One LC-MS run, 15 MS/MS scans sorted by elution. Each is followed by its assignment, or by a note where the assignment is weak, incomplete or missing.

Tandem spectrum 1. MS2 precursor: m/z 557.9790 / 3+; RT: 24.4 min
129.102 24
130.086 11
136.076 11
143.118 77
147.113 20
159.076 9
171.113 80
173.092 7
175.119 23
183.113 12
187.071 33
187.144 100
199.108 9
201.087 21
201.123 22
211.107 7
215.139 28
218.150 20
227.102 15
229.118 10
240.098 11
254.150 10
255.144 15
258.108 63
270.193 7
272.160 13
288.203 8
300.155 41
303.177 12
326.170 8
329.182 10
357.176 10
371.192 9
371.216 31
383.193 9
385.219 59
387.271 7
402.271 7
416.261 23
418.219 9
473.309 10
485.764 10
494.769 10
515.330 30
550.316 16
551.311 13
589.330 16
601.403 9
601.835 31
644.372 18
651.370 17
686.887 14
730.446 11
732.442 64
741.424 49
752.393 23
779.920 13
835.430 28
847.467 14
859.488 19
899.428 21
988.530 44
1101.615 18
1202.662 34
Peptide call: LGEAVTIEEEKAALAK
Estimated confidence: very high, 99%
Next best: -
Modifications: none | Calculated monoisotopic mass: 1670.9091 Da | Precursor neutral mass: 1670.915 Da
Assigned peaks: 147.113 is y1 | 218.150 is y2 | 402.271 is y4 | 473.309 is y5 | 601.403 is y6 | 730.446 is y7 | 859.488 is y8 | 988.530 is y9 | 494.769 is y9(2+) | 1101.615 is y10 | 551.311 is y10(2+) | 1202.662 is y11 | 601.835 is y11(2+) | 651.370 is y12(2+) | 686.887 is y13(2+) | 779.920 is y15(2+) | 171.113 is b2 | 300.155 is b3 | 371.192 is b4 | 129.102 is y1-18 | 130.086 is y1-17 | 201.123 is y2-17 | 485.764 is y9-18(2+) | 143.118 is a2 | 272.160 is a3 | 240.098 is int GEA-18 | 258.108 is int GEA | 329.182 is int EKA | 357.176 is int GEAV

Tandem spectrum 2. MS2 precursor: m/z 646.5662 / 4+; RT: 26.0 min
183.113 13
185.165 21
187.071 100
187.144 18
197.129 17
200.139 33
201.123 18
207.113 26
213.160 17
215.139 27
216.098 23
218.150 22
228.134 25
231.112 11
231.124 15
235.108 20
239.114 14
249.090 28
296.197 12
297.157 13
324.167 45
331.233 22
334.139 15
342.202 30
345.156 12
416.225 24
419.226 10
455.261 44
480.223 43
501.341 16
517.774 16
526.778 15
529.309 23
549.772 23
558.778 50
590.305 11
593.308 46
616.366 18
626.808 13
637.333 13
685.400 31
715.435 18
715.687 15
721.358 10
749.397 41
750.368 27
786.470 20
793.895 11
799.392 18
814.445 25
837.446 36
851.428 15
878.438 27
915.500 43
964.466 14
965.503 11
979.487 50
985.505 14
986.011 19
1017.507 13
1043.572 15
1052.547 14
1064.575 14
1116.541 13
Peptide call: GEFSQN[Deamidated]GFKNDLKHTEGVLSM[Oxidation]AR via the M+1 peak
Estimated confidence: high, 85%
Next best: anything else (very low, 15%)
Modifications: deamidation on N6 and oxidation on M21 | Calculated monoisotopic mass: 2581.2231 Da | Precursor neutral mass: 2582.236 Da (M+1 peak)
Assigned peaks: 480.223 is y4 | 593.308 is y5 | 297.157 is y5(2+) | 749.397 is y7 | 878.438 is y8 | 979.487 is y9 | 1116.541 is y10 | 558.778 is y10(2+) | 793.895 is y14(2+) | 1017.507 is y18(2+) | 721.358 is y19(3+) | 750.368 is y20(3+) | 799.392 is y21(3+) | 187.071 is b2 | 334.139 is b3 | 416.225 is y4-64 | 529.309 is y5-64 | 685.400 is y7-64 | 814.445 is y8-64 | 1052.547 is y10-64 | 526.778 is y10-64(2+) | 549.772 is y10-18(2+) | 985.505 is y18-64(2+) | 986.011 is y18-64(2+)+i

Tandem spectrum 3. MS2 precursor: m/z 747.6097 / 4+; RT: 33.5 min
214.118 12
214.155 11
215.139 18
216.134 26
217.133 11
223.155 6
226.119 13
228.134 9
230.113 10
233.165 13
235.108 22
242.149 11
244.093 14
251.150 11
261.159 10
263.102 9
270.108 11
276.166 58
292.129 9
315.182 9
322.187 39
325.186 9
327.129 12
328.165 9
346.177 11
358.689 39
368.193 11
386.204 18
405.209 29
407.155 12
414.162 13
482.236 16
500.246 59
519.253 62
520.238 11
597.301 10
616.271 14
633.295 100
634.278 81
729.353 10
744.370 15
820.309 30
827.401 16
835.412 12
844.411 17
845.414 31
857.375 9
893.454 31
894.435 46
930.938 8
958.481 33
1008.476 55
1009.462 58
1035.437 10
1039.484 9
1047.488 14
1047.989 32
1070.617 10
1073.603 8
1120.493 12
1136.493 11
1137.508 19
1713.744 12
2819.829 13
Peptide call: AEGKNPFTLTSKPGDGSYQDFLN[Deamidated]NETR
Estimated confidence: moderate, 70%
Next best: AEGKNPFTLTSKPGDGSYQ[Deamidated]DFLNNETR (very low, 15%); AEGKNPFTLTSKPGDGSYQDFLNN[Deamidated]ETR (very low, 10%)
Precursor neutral mass: 2986.410 Da
Assigned peaks, assuming the first: 276.166 is y2 | 405.209 is y3 | 519.253 is y4 | 634.278 is y5 | 894.435 is y7 | 1009.462 is y8 | 1137.508 is y9 | 1713.744 is y15 | 857.375 is y15(2+) | 386.204 is b4 | 500.246 is b5 | 597.301 is b6 | 744.370 is b7 | 845.414 is b8 | 958.481 is b9 | 844.411 is b17(2+) | 1047.488 is b20(2+) | 616.271 is y5-18 | 729.353 is y6-18 | 1120.493 is y9-17 | 368.193 is b4-18 | 482.236 is b5-18 | 827.401 is b8-18 | 835.412 is b17-18(2+) | 230.113 is a3 | 215.139 is int TL | 216.134 is int SK | 233.165 is int FL-28 | 235.108 is int DF-28 | 244.093 is int QD | 261.159 is int FL | 263.102 is int DF | 270.108 is int PGD | 292.129 is int YQ | 327.129 is int PGDG | 328.165 is int PFT-18 | 346.177 is int PFT | 407.155 is int YQD | 414.162 is int PGDGS | 1047.989 is b20(2+)+i

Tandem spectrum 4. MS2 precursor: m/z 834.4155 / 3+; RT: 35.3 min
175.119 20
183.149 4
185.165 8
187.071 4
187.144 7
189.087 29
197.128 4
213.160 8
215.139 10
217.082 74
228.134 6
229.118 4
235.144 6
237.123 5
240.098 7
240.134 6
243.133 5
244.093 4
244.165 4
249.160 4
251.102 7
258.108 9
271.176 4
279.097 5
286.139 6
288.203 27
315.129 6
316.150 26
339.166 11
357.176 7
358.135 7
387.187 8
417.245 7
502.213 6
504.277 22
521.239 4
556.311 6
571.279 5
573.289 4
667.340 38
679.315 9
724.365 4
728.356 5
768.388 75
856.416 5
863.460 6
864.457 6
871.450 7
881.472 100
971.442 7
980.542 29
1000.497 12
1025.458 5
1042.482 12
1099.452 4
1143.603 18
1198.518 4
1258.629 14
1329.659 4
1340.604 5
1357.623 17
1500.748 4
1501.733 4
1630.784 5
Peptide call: SEVADQKIEGNADYVLTYSEIR via the M+1 peak
Estimated confidence: very high, 99%
Next best: -
Modifications: none | Calculated monoisotopic mass: 2499.2129 Da | Precursor neutral mass: 2500.225 Da (M+1 peak)
Assigned peaks: 175.119 is y1 | 288.203 is y2 | 417.245 is y3 | 504.277 is y4 | 667.340 is y5 | 768.388 is y6 | 881.472 is y7 | 980.542 is y8 | 1143.603 is y9 | 1258.629 is y10 | 1329.659 is y11 | 217.082 is b2 | 316.150 is b3 | 387.187 is b4 | 502.213 is b5 | 871.450 is b8 | 1000.497 is b9 | 1357.623 is b13 | 679.315 is b13(2+) | 271.176 is y2-17 | 863.460 is y7-18 | 1340.604 is b13-17 | 189.087 is a2 | 185.165 is int VL-28 | 187.071 is int AD | 187.144 is int LT-28 | 197.128 is int LT-18 | 213.160 is int VL | 215.139 is int LT | 229.118 is int EV | 243.133 is int IE | 244.093 is int DQ | 251.102 is int YS | 279.097 is int DY | 286.139 is int VAD | 315.129 is int ADQ | 358.135 is int GNAD | 864.457 is y7-18+i

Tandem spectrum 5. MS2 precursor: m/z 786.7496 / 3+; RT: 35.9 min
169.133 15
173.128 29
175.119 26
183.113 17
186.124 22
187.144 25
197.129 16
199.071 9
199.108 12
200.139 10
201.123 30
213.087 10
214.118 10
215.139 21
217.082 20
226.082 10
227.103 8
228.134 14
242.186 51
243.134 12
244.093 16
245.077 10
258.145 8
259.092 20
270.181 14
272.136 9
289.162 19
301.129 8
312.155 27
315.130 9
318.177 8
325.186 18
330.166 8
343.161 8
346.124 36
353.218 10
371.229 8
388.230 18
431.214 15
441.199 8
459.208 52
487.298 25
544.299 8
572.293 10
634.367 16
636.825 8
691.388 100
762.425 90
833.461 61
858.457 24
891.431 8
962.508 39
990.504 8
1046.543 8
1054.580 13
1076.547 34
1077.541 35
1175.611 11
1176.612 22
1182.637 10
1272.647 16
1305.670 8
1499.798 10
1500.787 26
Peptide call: ISEEIGKTPVQVN[Deamidated]EAAGFVVNR
Estimated confidence: high, 90%
Next best: ISEEIGKTPVQVNEAAGFVVNR via the M+1 peak (very low, 5%)
Modifications: deamidation on N13 | Calculated monoisotopic mass: 2357.2227 Da | Precursor neutral mass: 2357.227 Da
Assigned peaks, assuming the first: 175.119 is y1 | 289.162 is y2 | 388.230 is y3 | 487.298 is y4 | 634.367 is y5 | 691.388 is y6 | 762.425 is y7 | 833.461 is y8 | 962.508 is y9 | 1077.541 is y10 | 1500.787 is y14 | 201.123 is b2 | 330.166 is b3 | 459.208 is b4 | 572.293 is b5 | 858.457 is b8 | 1054.580 is b10 | 1182.637 is b11 | 272.136 is y2-17 | 183.113 is b2-18 | 312.155 is b3-18 | 441.199 is b4-18 | 173.128 is a2 | 431.214 is a4 | 544.299 is a5 | 169.133 is int PV-28 | 186.124 is int GK | 197.129 is int PV | 199.071 is int SE-18 | 199.108 is int TP | 200.139 is int VQ-28 | 214.118 is int VN | 215.139 is int EI-28 | 217.082 is int SE | 228.134 is int VQ | 243.134 is int EI | 245.077 is int N[Deamidated]E | 259.092 is int EE | 325.186 is int PVQ | 343.161 is int QVN[Deamidated] | 346.124 is int SEE

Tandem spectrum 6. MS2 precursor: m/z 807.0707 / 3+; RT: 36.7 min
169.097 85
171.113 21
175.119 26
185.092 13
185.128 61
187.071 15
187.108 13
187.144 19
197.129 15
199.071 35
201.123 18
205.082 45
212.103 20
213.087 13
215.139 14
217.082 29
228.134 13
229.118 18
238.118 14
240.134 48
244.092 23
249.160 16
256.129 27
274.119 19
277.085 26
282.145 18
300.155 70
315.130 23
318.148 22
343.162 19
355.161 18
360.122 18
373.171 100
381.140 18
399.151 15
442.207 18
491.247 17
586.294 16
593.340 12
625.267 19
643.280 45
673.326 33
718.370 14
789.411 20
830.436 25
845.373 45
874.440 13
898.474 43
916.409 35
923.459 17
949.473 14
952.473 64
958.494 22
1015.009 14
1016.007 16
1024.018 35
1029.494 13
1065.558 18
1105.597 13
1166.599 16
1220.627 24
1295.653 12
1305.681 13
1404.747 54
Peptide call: AIDAGVDAVHKVEVPASWSNPAAD
Estimated confidence: high, 90%
Next best: -
Modifications: none | Calculated monoisotopic mass: 2418.1816 Da | Precursor neutral mass: 2418.190 Da
Assigned peaks: 205.082 is y2 | 373.171 is y4 | 185.128 is b2 | 300.155 is b3 | 949.473 is b10 | 1305.681 is b13 | 1404.747 is b14 | 830.436 is b17(2+) | 1024.018 is b20(2+) | 187.071 is y2-18 | 355.161 is y4-18 | 1016.007 is y20-18(2+) | 282.145 is b3-18 | 1015.009 is b20-18(2+) | 228.134 is int AGV | 238.118 is int PAS-18 | 240.134 is int PAA | 244.092 is int DAG | 256.129 is int PAS | 343.162 is int DAGV | 442.207 is int PASW | 643.280 is int PASWSN

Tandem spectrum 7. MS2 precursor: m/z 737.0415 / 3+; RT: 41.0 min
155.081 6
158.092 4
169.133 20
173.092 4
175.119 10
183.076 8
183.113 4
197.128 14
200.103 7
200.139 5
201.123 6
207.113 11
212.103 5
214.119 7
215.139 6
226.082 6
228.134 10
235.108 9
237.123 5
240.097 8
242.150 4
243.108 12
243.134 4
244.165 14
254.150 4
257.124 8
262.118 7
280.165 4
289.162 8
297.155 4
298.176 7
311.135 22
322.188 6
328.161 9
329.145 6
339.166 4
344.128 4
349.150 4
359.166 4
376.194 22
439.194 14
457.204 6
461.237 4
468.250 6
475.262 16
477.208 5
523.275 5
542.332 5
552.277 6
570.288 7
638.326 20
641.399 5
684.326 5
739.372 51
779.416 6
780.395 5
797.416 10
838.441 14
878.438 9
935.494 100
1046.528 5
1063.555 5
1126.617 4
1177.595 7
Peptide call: EAQQLNISFNQPVTYVSGGR via the M+1 peak
Estimated confidence: very high, 99%
Next best: -
Modifications: none | Calculated monoisotopic mass: 2207.0971 Da | Precursor neutral mass: 2208.103 Da (M+1 peak)
Assigned peaks: 175.119 is y1 | 289.162 is y3 | 376.194 is y4 | 475.262 is y5 | 638.326 is y6 | 739.372 is y7 | 838.441 is y8 | 935.494 is y9 | 468.250 is y9(2+) | 1063.555 is y10 | 1177.595 is y11 | 329.145 is b3 | 457.204 is b4 | 570.288 is b5 | 684.326 is b6 | 797.416 is b7 | 158.092 is y1-17 | 359.166 is y4-17 | 1046.528 is y10-17 | 523.275 is y10-18(2+) | 183.076 is b2-18 | 311.135 is b3-18 | 439.194 is b4-18 | 552.277 is b5-18 | 780.395 is b7-17 | 173.092 is a2 | 169.133 is int PV-28 | 183.113 is int IS-18 | 197.128 is int PV | 200.103 is int AQ | 200.139 is int LN-28 | 201.123 is int IS | 207.113 is int SF-28 | 228.134 is int LN | 235.108 is int SF | 242.150 is int QL | 243.108 is int NQ | 257.124 is int QQ | 262.118 is int FN | 280.165 is int PVT-18 | 298.176 is int PVT | 328.161 is int AQQ | 349.150 is int SFN | 461.237 is int PVTY | 477.208 is int SFNQ

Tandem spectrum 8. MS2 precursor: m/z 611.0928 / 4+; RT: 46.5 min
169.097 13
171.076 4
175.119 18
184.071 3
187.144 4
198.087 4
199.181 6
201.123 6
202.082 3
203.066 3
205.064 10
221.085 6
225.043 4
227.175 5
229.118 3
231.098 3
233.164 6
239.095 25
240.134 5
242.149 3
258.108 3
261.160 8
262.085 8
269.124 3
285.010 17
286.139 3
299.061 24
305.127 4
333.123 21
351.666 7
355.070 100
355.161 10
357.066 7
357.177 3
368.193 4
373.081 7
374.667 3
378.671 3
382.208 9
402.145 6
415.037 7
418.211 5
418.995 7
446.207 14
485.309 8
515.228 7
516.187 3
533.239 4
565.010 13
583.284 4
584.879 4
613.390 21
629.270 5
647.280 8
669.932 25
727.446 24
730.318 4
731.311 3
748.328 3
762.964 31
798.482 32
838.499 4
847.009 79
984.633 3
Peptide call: M[Oxidation]GGALSNTPAADLGAIVIKEALRR via the M+1 peak
Estimated confidence: very high, 99%
Next best: -
Modifications: oxidation on M1 | Calculated monoisotopic mass: 2439.3268 Da | Precursor neutral mass: 2440.342 Da (M+1 peak)
Assigned peaks: 175.119 is y1 | 984.633 is y8 | 584.879 is y10(2+) | 613.390 is y11(2+) | 669.932 is y12(2+) | 727.446 is y13(2+) | 762.964 is y14(2+) | 798.482 is y15(2+) | 847.009 is y16(2+) | 565.010 is y16(3+) | 205.064 is b2 | 262.085 is b3 | 333.123 is b4 | 446.207 is b5 | 533.239 is b6 | 647.280 is b7 | 748.328 is b8 | 838.499 is y16-17(2+) | 198.087 is b3-64 | 269.124 is b4-64 | 382.208 is b5-64 | 515.228 is b6-18 | 583.284 is b7-64 | 629.270 is b7-18 | 730.318 is b8-18 | 305.127 is a4 | 418.211 is a5 | 169.097 is int PA | 184.071 is int SN-18 | 201.123 is int LS | 202.082 is int SN | 229.118 is int DL | 240.134 is int PAA | 242.149 is int GAL | 258.108 is int AAD | 286.139 is int DLG | 355.161 is int PAAD | 357.177 is int ADLG

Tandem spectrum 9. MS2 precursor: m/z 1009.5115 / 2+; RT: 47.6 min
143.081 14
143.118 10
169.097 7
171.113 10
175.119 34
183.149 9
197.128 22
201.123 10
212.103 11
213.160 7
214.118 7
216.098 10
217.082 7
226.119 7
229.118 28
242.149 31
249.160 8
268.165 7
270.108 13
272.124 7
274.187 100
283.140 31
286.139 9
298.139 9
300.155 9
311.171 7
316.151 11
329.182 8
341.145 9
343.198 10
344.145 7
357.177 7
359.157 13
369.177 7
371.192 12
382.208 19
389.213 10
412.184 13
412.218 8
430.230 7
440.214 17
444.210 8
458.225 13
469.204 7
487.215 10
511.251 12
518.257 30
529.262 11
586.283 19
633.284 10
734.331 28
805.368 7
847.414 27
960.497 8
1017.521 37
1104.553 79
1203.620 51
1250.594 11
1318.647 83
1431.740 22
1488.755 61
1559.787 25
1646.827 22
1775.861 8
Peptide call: AAVESAGIDVSGLLTDEDVR via the M+1 peak
Estimated confidence: very high, 99%
Next best: -
Modifications: none | Calculated monoisotopic mass: 2016.0011 Da | Precursor neutral mass: 2017.008 Da (M+1 peak)
Assigned peaks: 175.119 is y1 | 274.187 is y2 | 389.213 is y3 | 518.257 is y4 | 633.284 is y5 | 734.331 is y6 | 847.414 is y7 | 960.497 is y8 | 1017.521 is y9 | 1104.553 is y10 | 1203.620 is y11 | 1318.647 is y12 | 1431.740 is y13 | 1488.755 is y14 | 1559.787 is y15 | 1646.827 is y16 | 1775.861 is y17 | 143.081 is b2 | 242.149 is b3 | 371.192 is b4 | 458.225 is b5 | 529.262 is b6 | 586.283 is b7 | 440.214 is b5-18 | 511.251 is b6-18 | 343.198 is a4 | 430.230 is a5 | 143.118 is int AV-28 | 171.113 is int AV | 201.123 is int VE-28 | 216.098 is int SAG | 217.082 is int ES | 229.118 is int VE | 286.139 is int GID | 298.139 is int VES-18 | 300.155 is int AVE | 316.151 is int VES | 329.182 is int SAGI | 344.145 is int EDV | 357.177 is int AGID | 359.157 is int DVSG

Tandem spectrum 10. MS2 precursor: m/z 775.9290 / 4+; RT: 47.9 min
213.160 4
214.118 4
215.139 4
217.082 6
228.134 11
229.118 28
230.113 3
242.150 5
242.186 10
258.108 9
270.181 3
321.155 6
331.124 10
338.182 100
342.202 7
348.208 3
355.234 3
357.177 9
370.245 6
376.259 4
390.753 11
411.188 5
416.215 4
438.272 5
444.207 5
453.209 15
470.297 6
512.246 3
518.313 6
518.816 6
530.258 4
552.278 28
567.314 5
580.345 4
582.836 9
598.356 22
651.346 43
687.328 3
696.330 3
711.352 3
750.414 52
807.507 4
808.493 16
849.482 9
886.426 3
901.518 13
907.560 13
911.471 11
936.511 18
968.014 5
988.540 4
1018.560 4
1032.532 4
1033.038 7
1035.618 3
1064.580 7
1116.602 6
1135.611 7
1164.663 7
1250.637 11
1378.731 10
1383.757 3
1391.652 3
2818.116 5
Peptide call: VELKQPIVQEISENIKDAQSVVVVDYR via the M+2 peak
Estimated confidence: very high, 99%
Next best: -
Modifications: none | Calculated monoisotopic mass: 3097.6659 Da | Precursor neutral mass: 3099.687 Da (M+2 peak)
Assigned peaks: 338.182 is y2 | 453.209 is y3 | 552.278 is y4 | 651.346 is y5 | 750.414 is y6 | 849.482 is y7 | 936.511 is y8 | 1064.580 is y9 | 1135.611 is y10 | 1250.637 is y11 | 1378.731 is y12 | 911.471 is y16(2+) | 968.014 is y17(2+) | 1032.532 is y18(2+) | 229.118 is b2 | 342.202 is b3 | 470.297 is b4 | 598.356 is b5 | 348.208 is b6(2+) | 808.493 is b7 | 907.560 is b8 | 1035.618 is b9 | 518.313 is b9(2+) | 1164.663 is b10 | 582.836 is b10(2+) | 321.155 is y2-17 | 580.345 is b5-18 | 1116.602 is b20-18(2+) | 213.160 is int IV | 217.082 is int SE | 228.134 is int VQ | 230.113 is int QE-28 | 242.186 is int LK | 258.108 is int QE | 331.124 is int SEN | 357.177 is int VQE | 370.245 is int LKQ | 438.272 is int QPIV | 444.207 is int ISEN | 567.314 is int PIVQE | 518.816 is b9(2+)+i | 1033.038 is y18(2+)+i

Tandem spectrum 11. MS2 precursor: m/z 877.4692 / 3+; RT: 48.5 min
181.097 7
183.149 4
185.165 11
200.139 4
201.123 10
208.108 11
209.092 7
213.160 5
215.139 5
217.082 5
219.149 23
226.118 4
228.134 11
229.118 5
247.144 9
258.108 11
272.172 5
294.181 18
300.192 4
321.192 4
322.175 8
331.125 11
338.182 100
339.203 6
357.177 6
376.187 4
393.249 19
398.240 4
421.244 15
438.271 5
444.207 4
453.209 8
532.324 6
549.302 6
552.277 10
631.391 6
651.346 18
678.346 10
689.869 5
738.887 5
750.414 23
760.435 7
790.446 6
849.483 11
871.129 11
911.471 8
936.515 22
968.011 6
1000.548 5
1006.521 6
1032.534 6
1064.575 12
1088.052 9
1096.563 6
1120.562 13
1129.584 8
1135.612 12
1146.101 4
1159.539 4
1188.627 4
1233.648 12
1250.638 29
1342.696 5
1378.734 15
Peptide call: QPIVQEISENIKDAQSVVVVDYR via the M+1 peak
Estimated confidence: very high, 99%
Next best: -
Modifications: none | Calculated monoisotopic mass: 2628.3759 Da | Precursor neutral mass: 2629.386 Da (M+1 peak)
Assigned peaks: 338.182 is y2 | 453.209 is y3 | 552.277 is y4 | 651.346 is y5 | 750.414 is y6 | 849.483 is y7 | 936.515 is y8 | 1064.575 is y9 | 1135.612 is y10 | 1250.638 is y11 | 1378.734 is y12 | 689.869 is y12(2+) | 911.471 is y16(2+) | 968.011 is y17(2+) | 1032.534 is y18(2+) | 1096.563 is y19(2+) | 1146.101 is y20(2+) | 226.118 is b2 | 339.203 is b3 | 438.271 is b4 | 1088.052 is y19-17(2+) | 208.108 is b2-18 | 209.092 is b2-17 | 321.192 is b3-18 | 322.175 is b3-17 | 421.244 is b4-17 | 549.302 is b5-17 | 678.346 is b6-17 | 790.446 is b7-18 | 1006.521 is b9-18 | 1120.562 is b10-18 | 1233.648 is b11-18 | 738.887 is b13-18(2+) | 871.129 is p-18(3+) | 185.165 is int IV-28 | 200.139 is int VQ-28 | 201.123 is int IS | 213.160 is int IV | 217.082 is int SE | 228.134 is int VQ | 258.108 is int QE | 331.125 is int SEN | 357.177 is int VQE | 444.207 is int ISEN

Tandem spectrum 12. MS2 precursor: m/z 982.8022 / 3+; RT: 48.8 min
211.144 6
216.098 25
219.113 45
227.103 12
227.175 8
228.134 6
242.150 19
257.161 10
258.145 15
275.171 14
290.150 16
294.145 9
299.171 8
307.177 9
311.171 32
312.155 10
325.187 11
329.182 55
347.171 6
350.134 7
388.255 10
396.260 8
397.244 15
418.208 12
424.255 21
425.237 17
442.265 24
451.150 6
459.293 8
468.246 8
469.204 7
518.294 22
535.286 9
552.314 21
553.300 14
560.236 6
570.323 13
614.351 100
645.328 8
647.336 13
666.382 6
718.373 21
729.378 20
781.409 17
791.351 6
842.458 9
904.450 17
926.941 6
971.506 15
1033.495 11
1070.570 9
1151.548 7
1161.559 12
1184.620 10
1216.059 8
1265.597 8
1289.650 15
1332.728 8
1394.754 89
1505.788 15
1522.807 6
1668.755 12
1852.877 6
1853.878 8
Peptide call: AFAQVEGYEVALC[Trioxidation]DIKQEWAEGGKEK
Estimated confidence: low, 40%
Next best: anything else (low, 60%)
Precursor neutral mass: 2945.385 Da
Assigned peaks: 518.294 is y5 | 647.336 is y6 | 718.373 is y7 | 904.450 is y8 | 1033.495 is y9 | 1161.559 is y10 | 1289.650 is y11 | 645.328 is y11(2+) | 1668.755 is y14 | 1852.877 is y16 | 926.941 is y16(2+) | 219.113 is b2 | 290.150 is b3 | 418.208 is b4 | 258.145 is y2-18 | 299.171 is int AQV | 347.171 is int FAQ | 350.134 is int EGY | 451.150 is int ALC[Trioxidation]D | 1853.878 is y16+i

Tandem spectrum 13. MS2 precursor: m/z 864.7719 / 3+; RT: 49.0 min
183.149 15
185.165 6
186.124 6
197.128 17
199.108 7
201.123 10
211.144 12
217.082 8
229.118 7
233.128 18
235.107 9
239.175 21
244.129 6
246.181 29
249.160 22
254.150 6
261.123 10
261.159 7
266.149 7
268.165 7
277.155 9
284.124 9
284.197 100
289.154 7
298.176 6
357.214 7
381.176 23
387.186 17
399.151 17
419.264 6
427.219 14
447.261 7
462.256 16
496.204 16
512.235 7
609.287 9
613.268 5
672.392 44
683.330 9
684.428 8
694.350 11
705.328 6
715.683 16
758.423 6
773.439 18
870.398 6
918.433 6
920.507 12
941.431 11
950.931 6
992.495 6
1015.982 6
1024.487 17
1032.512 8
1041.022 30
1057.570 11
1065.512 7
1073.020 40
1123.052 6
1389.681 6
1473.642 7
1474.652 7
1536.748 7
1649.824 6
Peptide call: AVIYPPADDIFNAM[Oxidation]HFTPLSEVK via the M+1 peak
Estimated confidence: very high, 99%
Next best: -
Modifications: oxidation on M14 | Calculated monoisotopic mass: 2590.2778 Da | Precursor neutral mass: 2591.294 Da (M+1 peak)
Assigned peaks: 246.181 is y2 | 462.256 is y4 | 672.392 is y6 | 773.439 is y7 | 920.507 is y8 | 1057.570 is y9 | 1389.681 is y12 | 1536.748 is y13 | 1649.824 is y14 | 1024.487 is y18(2+) | 1073.020 is y19(2+) | 284.197 is b3 | 447.261 is b4 | 1065.512 is b19(2+) | 357.214 is y3-18 | 992.495 is y18-64(2+) | 1015.982 is y18-17(2+) | 1041.022 is y19-64(2+) | 419.264 is a4 | 183.149 is int PL-28 | 199.108 is int TP | 201.123 is int LS | 211.144 is int PL | 217.082 is int SE | 229.118 is int DI | 233.128 is int YP-28 | 249.160 is int IY-28 | 261.123 is int YP | 261.159 is int IF | 266.149 is int PPA | 277.155 is int IY | 284.124 is int PAD | 298.176 is int PLS | 381.176 is int PPAD | 399.151 is int PADD | 427.219 is int PLSE | 496.204 is int PPADD | 512.235 is int PADDI | 609.287 is int PPADDI

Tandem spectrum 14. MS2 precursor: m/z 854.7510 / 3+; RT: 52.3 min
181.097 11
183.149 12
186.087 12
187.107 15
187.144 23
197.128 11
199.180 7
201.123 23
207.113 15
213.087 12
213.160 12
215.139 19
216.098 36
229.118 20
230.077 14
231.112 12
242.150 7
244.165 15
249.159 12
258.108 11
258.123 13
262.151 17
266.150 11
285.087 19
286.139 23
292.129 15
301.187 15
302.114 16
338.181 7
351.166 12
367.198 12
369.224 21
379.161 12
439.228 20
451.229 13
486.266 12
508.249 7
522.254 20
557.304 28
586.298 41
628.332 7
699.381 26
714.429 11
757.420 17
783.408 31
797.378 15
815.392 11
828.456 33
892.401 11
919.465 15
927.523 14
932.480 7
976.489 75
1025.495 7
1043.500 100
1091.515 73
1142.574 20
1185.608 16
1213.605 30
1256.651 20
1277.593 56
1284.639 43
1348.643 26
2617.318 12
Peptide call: EIREETGLDVAAWDGGYLFTYR via the M+1 peak
Estimated confidence: very high, 99%
Next best: -
Modifications: none | Calculated monoisotopic mass: 2560.2234 Da | Precursor neutral mass: 2561.231 Da (M+1 peak)
Assigned peaks: 338.181 is y2 | 439.228 is y3 | 586.298 is y4 | 699.381 is y5 | 919.465 is y7 | 976.489 is y8 | 1091.515 is y9 | 1277.593 is y10 | 1348.643 is y11 | 815.392 is b7 | 1043.500 is b9 | 522.254 is b9(2+) | 1142.574 is b10 | 1213.605 is b11 | 1284.639 is b12 | 451.229 is y7-18(2+) | 797.378 is b7-18 | 1025.495 is b9-18 | 215.139 is a2 | 1185.608 is a11 | 1256.651 is a12 | 201.123 is int LD-28 | 229.118 is int LD | 230.077 is int DGG | 242.150 is int VAA | 258.123 is int AW | 286.139 is int GLD | 302.114 is int WD

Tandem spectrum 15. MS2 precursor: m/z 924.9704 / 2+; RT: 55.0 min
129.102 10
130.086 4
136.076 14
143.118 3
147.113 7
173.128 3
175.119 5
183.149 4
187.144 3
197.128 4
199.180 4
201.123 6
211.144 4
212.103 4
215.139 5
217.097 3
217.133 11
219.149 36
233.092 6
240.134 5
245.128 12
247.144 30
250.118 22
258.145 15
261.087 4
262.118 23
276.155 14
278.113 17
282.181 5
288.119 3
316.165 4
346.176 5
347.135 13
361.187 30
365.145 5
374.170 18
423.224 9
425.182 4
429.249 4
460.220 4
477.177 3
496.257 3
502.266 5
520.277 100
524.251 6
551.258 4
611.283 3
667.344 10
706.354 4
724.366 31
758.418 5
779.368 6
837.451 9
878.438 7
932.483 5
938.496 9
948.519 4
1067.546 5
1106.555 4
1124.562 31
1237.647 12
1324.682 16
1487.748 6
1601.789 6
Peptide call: VFNYSLGETIGFPFEK via the M+1 peak
Estimated confidence: very high, 99%
Next best: -
Modifications: none | Calculated monoisotopic mass: 1846.9142 Da | Precursor neutral mass: 1847.926 Da (M+1 peak)
Assigned peaks: 147.113 is y1 | 276.155 is y2 | 423.224 is y3 | 520.277 is y4 | 667.344 is y5 | 837.451 is y7 | 938.496 is y8 | 1067.546 is y9 | 1237.647 is y11 | 1324.682 is y12 | 1487.748 is y13 | 1601.789 is y14 | 247.144 is b2 | 361.187 is b3 | 524.251 is b4 | 611.283 is b5 | 724.366 is b6 | 1124.562 is b10 | 129.102 is y1-18 | 130.086 is y1-17 | 258.145 is y2-18 | 502.266 is y4-18 | 706.354 is b6-18 | 1106.555 is b10-18 | 219.149 is a2 | 496.257 is a4 | 173.128 is int SL-28 | 187.144 is int TI-28 | 197.128 is int TI-18 | 201.123 is int SL | 215.139 is int TI | 217.133 is int FP-28 | 245.128 is int FP | 250.118 is int NY-28 | 262.118 is int FN | 278.113 is int NY | 288.119 is int GET | 347.135 is int NYS-18 | 365.145 is int NYS | 374.170 is int PFE | 425.182 is int FNY | 136.076 is Imm-Y

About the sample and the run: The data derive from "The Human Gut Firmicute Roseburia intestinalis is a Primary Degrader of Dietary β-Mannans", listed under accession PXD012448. Organism of origin: Roseburia intestinalis L1-82. The study asks how the gut Firmicute Roseburia intestinalis degrades dietary β-mannans. Cultures grown on YCFA with glucose or acetylated galactoglucomannan (AcGGM) as sole carbon source were compared by label-free proteomics of gel-fractionated proteins. The sample: strain: L1-82; genome: PRJNA30005; medium: YCFA with 0.5% acetylated galactoglucomannan; time: mid-exponential phase. Digestion of the proteins employed trypsin. Instrument and fragmentation method: Q Exactive, HCD.